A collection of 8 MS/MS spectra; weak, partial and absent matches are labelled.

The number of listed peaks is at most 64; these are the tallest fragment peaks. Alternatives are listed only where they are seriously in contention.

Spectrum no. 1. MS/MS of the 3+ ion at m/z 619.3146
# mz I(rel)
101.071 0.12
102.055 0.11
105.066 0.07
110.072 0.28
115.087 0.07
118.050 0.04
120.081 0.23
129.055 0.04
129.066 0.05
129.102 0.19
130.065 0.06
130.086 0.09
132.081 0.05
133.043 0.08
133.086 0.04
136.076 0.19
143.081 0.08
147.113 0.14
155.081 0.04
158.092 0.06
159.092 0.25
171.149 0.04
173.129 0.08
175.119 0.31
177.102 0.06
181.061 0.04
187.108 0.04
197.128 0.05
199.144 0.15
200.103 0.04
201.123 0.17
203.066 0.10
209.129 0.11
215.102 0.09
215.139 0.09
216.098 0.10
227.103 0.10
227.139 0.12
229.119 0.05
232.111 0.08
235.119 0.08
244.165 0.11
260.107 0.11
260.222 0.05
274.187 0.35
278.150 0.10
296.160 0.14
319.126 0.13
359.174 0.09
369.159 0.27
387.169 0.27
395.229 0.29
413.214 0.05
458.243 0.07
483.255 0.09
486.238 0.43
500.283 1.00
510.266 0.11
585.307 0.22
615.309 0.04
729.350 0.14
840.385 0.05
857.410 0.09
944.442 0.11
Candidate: [Delta:H(2)C(2)]-VTC[Carbamidomethyl]VVVDISQNDPEVR [90%]
Share of listed intensity explained: 60% | Bond coverage: 11 of 15
Labelled peaks:
175.119 → y1 +R
274.187 → y2 +V
500.283 → y4 +PE
615.309 → y5 +D
729.350 → y6 +N
857.410 → y7 +Q
944.442 → y8 +S
227.139 → b2 +[Delta:H(2)C(2)]-VT
387.169 → b3 +C[Carbamidomethyl]
486.238 → b4 +V
585.307 → b5 +V
158.092 → y1-NH3
483.255 → y4-NH3
840.385 → y7-NH3
209.129 → b2-H2O
369.159 → b3-H2O
199.144 → a2
359.174 → a3
458.243 → a4
173.129 → int(IS-CO)
187.108 → int(VD-CO)
201.123 → int(IS)
215.102 → int(VD)
216.098 → int(SQ)
227.103 → int(PE)
229.119 → int(DI)
232.111 → int(C[Carbamidomethyl]V-CO)
260.107 → int(C[Carbamidomethyl]V)
101.071 → Imm-Q
102.055 → Imm-E
133.043 → Imm-C(cam)

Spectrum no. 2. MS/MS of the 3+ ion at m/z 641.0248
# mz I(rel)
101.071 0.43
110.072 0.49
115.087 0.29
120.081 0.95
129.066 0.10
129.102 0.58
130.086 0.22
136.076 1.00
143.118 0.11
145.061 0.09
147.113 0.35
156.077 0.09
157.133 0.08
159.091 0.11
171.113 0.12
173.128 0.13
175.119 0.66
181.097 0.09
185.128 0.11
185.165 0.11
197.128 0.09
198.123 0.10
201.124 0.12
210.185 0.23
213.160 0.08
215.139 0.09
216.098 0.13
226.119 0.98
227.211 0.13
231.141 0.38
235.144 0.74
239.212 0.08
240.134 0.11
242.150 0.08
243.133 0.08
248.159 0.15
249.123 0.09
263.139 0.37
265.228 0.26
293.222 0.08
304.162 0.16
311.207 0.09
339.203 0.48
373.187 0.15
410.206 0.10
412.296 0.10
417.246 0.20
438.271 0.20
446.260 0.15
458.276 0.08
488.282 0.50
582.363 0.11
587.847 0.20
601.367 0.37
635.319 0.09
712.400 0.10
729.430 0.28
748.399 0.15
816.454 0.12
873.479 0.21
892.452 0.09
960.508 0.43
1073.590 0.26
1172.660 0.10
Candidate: YVFPQIVLSGSQLALER at M+1 [99%]
Elemental formula: C89H142N22O25 | Share of listed intensity explained: 67% | Bond coverage: 14 of 16
Labelled peaks:
175.119 → y1 +R
304.162 → y2 +E
417.246 → y3 +L
488.282 → y4 +A
601.367 → y5 +L
729.430 → y6 +Q
816.454 → y7 +S
873.479 → y8 +G
960.508 → y9 +S
1073.590 → y10 +L
1172.660 → y11 +V
263.139 → b2 +YV
410.206 → b3 +F
635.319 → b5 +PQ
748.399 → b6 +I
712.400 → y6-NH3
235.144 → a2
145.061 → int(SG)
157.133 → int(LA-CO)
173.128 → int(LS-CO)
185.128 → int(LA)
185.165 → int(IV-CO)
198.123 → int(PQ-CO)
201.124 → int(LS)
213.160 → int(IV)
215.139 → int(LE-CO)
216.098 → int(SQ)
226.119 → int(PQ)
242.150 → int(QI)
243.133 → int(LE)
339.203 → int(PQI)
373.187 → int(FPQ)
438.271 → int(PQIV)
101.071 → Imm-Q
120.081 → Imm-F
136.076 → Imm-Y

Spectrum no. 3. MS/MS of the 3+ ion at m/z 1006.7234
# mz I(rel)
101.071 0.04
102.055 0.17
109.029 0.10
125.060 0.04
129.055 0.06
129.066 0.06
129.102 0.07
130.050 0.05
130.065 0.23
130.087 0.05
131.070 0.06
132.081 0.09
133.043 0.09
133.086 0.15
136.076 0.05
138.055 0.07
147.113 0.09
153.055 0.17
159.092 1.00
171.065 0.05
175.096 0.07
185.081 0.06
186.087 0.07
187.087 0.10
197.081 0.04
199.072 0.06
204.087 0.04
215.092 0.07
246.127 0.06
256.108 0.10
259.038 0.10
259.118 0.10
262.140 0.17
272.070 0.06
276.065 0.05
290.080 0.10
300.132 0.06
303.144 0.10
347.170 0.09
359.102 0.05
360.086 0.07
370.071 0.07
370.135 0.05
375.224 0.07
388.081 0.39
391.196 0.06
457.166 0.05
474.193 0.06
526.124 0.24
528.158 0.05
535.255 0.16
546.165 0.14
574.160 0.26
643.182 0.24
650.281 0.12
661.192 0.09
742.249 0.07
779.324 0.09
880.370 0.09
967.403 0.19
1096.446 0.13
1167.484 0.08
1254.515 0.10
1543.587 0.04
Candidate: C[Pyro-carbamidomethyl]DEWSVSSNGQIEC[Carbamidomethyl]ESAESTEDC[Carbamidomethyl]IDK [75%]; alternatively anything else [25%]
Labelled peaks:
147.113 → y1 +K
262.140 → y2 +D
375.224 → y3 +I
535.255 → y4 +C[Carbamidomethyl]
650.281 → y5 +D
779.324 → y6 +E
880.370 → y7 +T
967.403 → y8 +S
1096.446 → y9 +E
1167.484 → y10 +A
1254.515 → y11 +S
1543.587 → y13 +C[Carbamidomethyl]E
259.038 → b2 +C[Pyro-carbamidomethyl]D
388.081 → b3 +E
574.160 → b4 +W
661.192 → b5 +S
129.102 → y1-H2O
130.087 → y1-NH3
370.071 → b3-H2O
643.182 → b5-H2O
742.249 → b6-H2O
360.086 → a3
546.165 → a4
186.087 → int(GQ)
272.070 → int(EC[Carbamidomethyl]-H2O)
276.065 → int(DC[Carbamidomethyl])
290.080 → int(EC[Carbamidomethyl])
300.132 → int(NGQ)
101.071 → Imm-Q
102.055 → Imm-E
133.043 → Imm-C(cam)
159.092 → Imm-W

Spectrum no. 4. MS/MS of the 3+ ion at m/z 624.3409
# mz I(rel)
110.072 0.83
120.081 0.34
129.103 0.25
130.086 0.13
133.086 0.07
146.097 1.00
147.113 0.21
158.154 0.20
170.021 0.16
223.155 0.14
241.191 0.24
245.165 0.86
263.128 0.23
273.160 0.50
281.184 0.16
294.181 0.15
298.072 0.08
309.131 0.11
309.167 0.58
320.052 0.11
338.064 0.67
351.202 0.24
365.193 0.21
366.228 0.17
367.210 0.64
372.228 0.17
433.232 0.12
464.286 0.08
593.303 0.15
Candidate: [Delta:H(2)C(2)]-VFVQHIDVLENSLGFK [40%]; alternatively anything else [60%]
Labelled peaks:
147.113 → y1 +K
294.181 → y2 +F
351.202 → y3 +G
464.286 → y4 +L
273.160 → b2 +[Delta:H(2)C(2)]-VF
372.228 → b3 +V
433.232 → b7++
129.103 → y1-H2O
130.086 → y1-NH3
245.165 → a2
365.193 → int(VQH)
110.072 → Imm-H
120.081 → Imm-F

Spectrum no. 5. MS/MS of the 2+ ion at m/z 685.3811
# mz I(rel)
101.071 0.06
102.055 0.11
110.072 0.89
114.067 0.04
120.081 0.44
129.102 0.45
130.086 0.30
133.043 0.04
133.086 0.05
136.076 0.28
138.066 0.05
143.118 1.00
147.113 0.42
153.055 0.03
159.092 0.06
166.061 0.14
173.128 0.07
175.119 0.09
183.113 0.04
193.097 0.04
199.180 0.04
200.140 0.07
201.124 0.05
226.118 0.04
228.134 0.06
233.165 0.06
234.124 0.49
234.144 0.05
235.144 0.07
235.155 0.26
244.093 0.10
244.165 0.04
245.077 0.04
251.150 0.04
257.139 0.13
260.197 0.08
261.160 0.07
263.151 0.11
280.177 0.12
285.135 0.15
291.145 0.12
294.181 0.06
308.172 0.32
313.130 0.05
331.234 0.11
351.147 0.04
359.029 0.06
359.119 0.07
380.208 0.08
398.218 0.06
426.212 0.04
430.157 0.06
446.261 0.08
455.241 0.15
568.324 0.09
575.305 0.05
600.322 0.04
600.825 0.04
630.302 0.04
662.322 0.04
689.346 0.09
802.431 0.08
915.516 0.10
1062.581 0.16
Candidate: [Carbamidomethyl]-IHFLLNEDALK [75%]; alternatively IH[Carbamidomethyl]FLLNEDALK [10%]; alternatively anything else [15%]
Localization is not certain.
Labelled peaks, taking the likeliest candidate:
147.113 → y1 +K
260.197 → y2 +L
331.234 → y3 +A
446.261 → y4 +D
575.305 → y5 +E
689.346 → y6 +N
802.431 → y7 +L
915.516 → y8 +L
1062.581 → y9 +F
600.322 → y10++ +H
308.172 → b2 +[Carbamidomethyl]-IH
455.241 → b3 +F
568.324 → b4 +L
129.102 → y1-H2O
130.086 → y1-NH3
143.118 → a1
280.177 → a2
200.140 → int(LN-CO)
228.134 → int(LN)
233.165 → int(FL-CO)
244.093 → int(NE)
245.077 → int(ED)
257.139 → int(HF-CO)
261.160 → int(FL)
285.135 → int(HF)
359.119 → int(NED)
398.218 → int(HFL)
430.157 → int(NEDA)
102.055 → Imm-E
110.072 → Imm-H
120.081 → Imm-F
600.825 → y10++ M+1

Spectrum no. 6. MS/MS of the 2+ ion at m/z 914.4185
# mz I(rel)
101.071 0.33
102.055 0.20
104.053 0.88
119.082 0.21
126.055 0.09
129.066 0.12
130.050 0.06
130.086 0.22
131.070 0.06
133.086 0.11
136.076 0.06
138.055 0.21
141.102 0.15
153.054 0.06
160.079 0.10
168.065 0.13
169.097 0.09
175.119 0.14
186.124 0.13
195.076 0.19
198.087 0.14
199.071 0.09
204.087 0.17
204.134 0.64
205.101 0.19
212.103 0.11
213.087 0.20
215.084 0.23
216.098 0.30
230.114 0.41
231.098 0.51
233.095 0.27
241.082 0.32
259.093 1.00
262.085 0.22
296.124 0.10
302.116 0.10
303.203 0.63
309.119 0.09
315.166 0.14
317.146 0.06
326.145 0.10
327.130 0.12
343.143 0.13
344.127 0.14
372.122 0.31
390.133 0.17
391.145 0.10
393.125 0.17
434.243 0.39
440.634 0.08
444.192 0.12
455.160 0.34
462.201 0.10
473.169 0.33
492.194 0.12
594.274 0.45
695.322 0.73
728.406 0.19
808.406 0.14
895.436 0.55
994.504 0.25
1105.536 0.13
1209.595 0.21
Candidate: not identified

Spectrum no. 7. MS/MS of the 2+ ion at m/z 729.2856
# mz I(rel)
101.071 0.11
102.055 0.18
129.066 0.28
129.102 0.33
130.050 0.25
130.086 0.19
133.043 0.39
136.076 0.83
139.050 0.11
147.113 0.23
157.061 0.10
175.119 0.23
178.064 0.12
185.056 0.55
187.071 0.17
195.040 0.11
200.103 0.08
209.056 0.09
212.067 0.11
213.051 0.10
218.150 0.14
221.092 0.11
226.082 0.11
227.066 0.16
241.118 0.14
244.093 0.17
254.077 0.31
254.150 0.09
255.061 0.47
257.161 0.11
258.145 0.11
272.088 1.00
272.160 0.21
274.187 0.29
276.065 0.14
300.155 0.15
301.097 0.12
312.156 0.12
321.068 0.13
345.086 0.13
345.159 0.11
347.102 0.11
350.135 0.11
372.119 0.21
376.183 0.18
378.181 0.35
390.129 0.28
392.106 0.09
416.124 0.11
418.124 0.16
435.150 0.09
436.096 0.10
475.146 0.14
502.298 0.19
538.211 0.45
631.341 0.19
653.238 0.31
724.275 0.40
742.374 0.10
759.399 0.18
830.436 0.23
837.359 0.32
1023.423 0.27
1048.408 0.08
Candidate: [Acetyl]-DNYGELADC[Carbamidomethyl]C[Carbamidomethyl]AK [50%]; alternatively anything else [50%]
Labelled peaks:
147.113 → y1 +K
218.150 → y2 +A
378.181 → y3 +C[Carbamidomethyl]
538.211 → y4 +C[Carbamidomethyl]
653.238 → y5 +D
724.275 → y6 +A
837.359 → y7 +L
1023.423 → y9 +GE
272.088 → b2 +[Acetyl]-DN
435.150 → b3 +Y
129.102 → y1-H2O
130.086 → y1-NH3
254.077 → b2-H2O
255.061 → b2-NH3
418.124 → b3-NH3
475.146 → b4-NH3
130.050 → a1
244.093 → a2
187.071 → int(GE)
221.092 → int(YG)
276.065 → int(DC[Carbamidomethyl])
300.155 → int(GEL)
321.068 → int(C[Carbamidomethyl]C[Carbamidomethyl])
347.102 → int(ADC[Carbamidomethyl])
350.135 → int(YGE)
392.106 → int(C[Carbamidomethyl]C[Carbamidomethyl]A)
436.096 → int(DC[Carbamidomethyl]C[Carbamidomethyl])
102.055 → Imm-E
133.043 → Imm-C(cam)
136.076 → Imm-Y

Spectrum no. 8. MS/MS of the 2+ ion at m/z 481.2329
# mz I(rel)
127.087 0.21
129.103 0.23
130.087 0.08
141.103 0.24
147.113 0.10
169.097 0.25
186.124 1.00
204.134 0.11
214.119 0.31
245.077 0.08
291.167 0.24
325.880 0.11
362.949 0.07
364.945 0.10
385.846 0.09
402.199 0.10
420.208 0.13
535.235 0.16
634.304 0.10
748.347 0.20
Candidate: NVNVDESGK [99%]
Elemental formula: C38H64N12O17 | Share of listed intensity explained: 72% | Bond coverage: 7 of 8 | Specificity: one end was not made by the enzyme
Labelled peaks:
147.113 → y1 +K
204.134 → y2 +G
291.167 → y3 +S
420.208 → y4 +E
535.235 → y5 +D
634.304 → y6 +V
748.347 → y7 +N
214.119 → b2 +NV
129.103 → y1-H2O
130.087 → y1-NH3
402.199 → y4-H2O
186.124 → a2
245.077 → int(DE)

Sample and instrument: Sample: Rattus norvegicus. Digested with trypsin.